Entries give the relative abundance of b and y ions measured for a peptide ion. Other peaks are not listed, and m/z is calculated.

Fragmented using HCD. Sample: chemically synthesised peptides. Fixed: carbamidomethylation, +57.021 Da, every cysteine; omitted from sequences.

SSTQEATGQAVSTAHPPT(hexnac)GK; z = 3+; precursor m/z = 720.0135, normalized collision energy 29
[
(702.367 100) y5
(777.892 67) y14^2
(877.931 66) y16^2
(727.368 38) y13^2
(175.071 32) b2
(533.220 32) b5
(813.410 28) y15^2
]

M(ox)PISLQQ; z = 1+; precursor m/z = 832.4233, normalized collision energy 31
[
(358.180 100) b3
(245.095 43) b2
(275.135 35) y2
(445.212 33) b4
(475.251 14) y4
(686.354 14) b6
(558.296 13) b5
(147.076 9) y1
(588.335 8) y5
(685.388 8) y6
]

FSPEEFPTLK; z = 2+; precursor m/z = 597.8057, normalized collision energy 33
[
(480.755 100) y8^2
(863.451 38) y7
(458.297 36) y4
(960.504 32) y8
(734.408 30) y6
(605.366 19) y5
(147.113 12) y1
(235.108 11) b2
(260.197 7) y2
(524.271 5) y9^2
(1047.536 4) y9
(361.245 3) y3
]

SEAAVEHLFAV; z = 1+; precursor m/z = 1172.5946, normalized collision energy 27
[
(837.410 100) b8
(724.326 66) b7
(984.479 62) b9
(1055.516 47) b10
(586.335 24) y5
(587.267 10) b6
(715.377 10) y6
(359.156 7) b4
(458.225 4) b5
(288.119 3) b3
]

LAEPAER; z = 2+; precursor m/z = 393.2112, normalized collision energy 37
[
(472.251 100) y4
(175.119 92) y1
(185.128 36) b2
(672.331 31) y6
(304.162 25) y2
(601.294 14) y5
(375.199 13) y3
(236.629 11) y4^2
(611.304 9) b6
]

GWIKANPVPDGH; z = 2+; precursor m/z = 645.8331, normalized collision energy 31
[
(425.178 100) y4
(244.108 30) b2
(866.488 30) b8
(621.299 26) y6
(556.324 22) b5
(156.077 21) y1
(213.098 20) y2
(934.474 19) y9
(670.367 18) b6
(467.741 15) y9^2
(806.379 14) y8
(524.283 13) y10^2
(328.125 9) y3
(735.342 7) y7
(1135.589 6) b11
]

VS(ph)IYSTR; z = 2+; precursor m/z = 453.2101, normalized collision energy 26
[
(526.262 100) y4
(363.199 37) y3
(639.346 37) y5
(806.344 23) y6
(267.074 13) b2
(263.635 8) y4^2
(175.119 6) y1
(276.167 5) y2
(320.177 2) y5^2
]

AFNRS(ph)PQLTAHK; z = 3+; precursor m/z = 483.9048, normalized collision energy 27
[
(616.301 100) y10^2
(569.341 74) y5
(456.257 59) y4
(219.113 38) b2
(689.835 26) y11^2
(147.113 25) y1
(284.172 24) y2
(397.730 24) y7^2
(355.209 13) y3
(441.187 13) b7^2
(881.367 13) b7
(656.255 12) b5
(794.452 11) y7
(285.174 9) y5^2
(697.399 5) y6
(228.632 3) y4^2
(489.257 3) b4
(497.729 3) b8^2
(652.301 3) b11^2
(328.631 2) b5^2
]

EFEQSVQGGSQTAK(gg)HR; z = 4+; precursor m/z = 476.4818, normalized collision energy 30
[
(528.271 100) y9^2
(592.300 44) y10^2
(726.401 28) y5
(625.353 24) y4
(621.251 21) b5
(312.178 19) y2
(499.760 19) y8^2
(554.316 16) y3
(175.119 13) y1
(471.249 13) y7^2
(277.118 6) b2
(427.733 6) y6^2
(363.704 5) y5^2
(685.350 5) y12^2
(854.459 5) y6
(313.180 4) y4^2
(406.161 4) b3
(428.225 4) y11^3
(534.219 4) b4
(1055.534 4) y9
(641.834 3) y11^2
(998.513 3) y8
(395.202 2) y10^3
]

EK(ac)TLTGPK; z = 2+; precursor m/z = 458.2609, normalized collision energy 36
[
(616.366 100) y6
(301.187 69) y3
(402.235 67) y4
(244.166 42) y2
(515.319 31) y5
(147.113 8) y1
(300.155 7) b2
(786.472 5) y7
(393.740 2) y7^2
(401.203 1) b3
]

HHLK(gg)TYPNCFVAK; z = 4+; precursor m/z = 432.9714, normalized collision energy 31
[
(218.150 100) y2
(147.113 94) y1
(317.218 74) y3
(464.287 43) y4
(447.733 39) b6^2
(624.317 34) y5
(275.125 30) b2
(553.281 18) b8^2
(894.458 18) b6
(630.347 16) b4
(388.209 15) b3
(496.259 14) b7^2
(731.395 12) b5
(369.189 11) b8^3
(633.296 11) b9^2
(315.677 9) b4^2
(531.273 7) y12^3
(738.360 7) y6
(366.201 6) b5^2
(422.533 6) b9^3
(312.662 5) y5^2
(159.113 4) y3^2
]

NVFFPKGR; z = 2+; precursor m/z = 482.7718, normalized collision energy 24
[
(751.425 100) y6
(457.288 49) y4
(376.216 46) y6^2
(214.119 44) b2
(604.357 40) y5
(361.187 27) b3
(425.750 12) y7^2
(302.682 4) y5^2
(508.255 3) b4
(229.148 2) y4^2
(232.140 2) y2
]

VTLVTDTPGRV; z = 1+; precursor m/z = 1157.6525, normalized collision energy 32
[
(529.309 100) y5
(1058.584 81) y10
(428.262 21) y4
(1040.573 10) b10
(314.207 7) b3
(413.276 5) b4
(644.336 4) y6
(730.398 4) b7
(201.123 3) b2
(514.324 2) b5
(629.350 2) b6
(745.384 2) y7
(957.536 2) y9
(331.209 1) y3
]